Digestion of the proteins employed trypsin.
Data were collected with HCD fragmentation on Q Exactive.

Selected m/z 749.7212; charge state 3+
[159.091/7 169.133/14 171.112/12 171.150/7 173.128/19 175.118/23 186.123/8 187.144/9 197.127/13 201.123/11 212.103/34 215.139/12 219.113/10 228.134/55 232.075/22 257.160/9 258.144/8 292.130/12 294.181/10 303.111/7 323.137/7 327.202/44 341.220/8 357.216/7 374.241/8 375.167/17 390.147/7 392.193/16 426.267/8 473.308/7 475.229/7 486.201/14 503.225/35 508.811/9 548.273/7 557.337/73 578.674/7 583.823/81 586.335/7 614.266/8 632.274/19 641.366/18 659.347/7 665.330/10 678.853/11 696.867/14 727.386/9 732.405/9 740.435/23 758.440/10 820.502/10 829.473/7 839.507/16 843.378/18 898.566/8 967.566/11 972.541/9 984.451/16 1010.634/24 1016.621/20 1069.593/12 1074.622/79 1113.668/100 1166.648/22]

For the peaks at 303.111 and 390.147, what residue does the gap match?
Spacing 87.036 -> serine (S), residue mass 87.032.

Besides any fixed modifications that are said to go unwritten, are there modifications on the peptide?
Reportable modification: yes; carbamidomethylation on C2.

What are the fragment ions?
1113.668 (y10), 557.337 (y10++), 327.202 (VVQ internal), 503.225 (b5), 232.075 (b2), 1016.621 (y9), 632.274 (b6), 843.378 (b8), 641.366 (PPVTFV internal), 375.167 (PNY internal), 294.181 (PPV internal), 820.502 (y7), 257.160 (y2-H2O), 508.811 (y9++), 374.241 (y3), 258.144 (y2-NH3), 614.266 (b6-H2O), 303.111 (b3), 473.308 (y4), 390.147 (b4), 357.216 (y3-NH3)

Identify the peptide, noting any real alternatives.
AC[Carbamidomethyl]ASLEPNYQPPVTFVVVQK, probability 99%

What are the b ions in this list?
b2, b3, b4, b5, b6 and b8.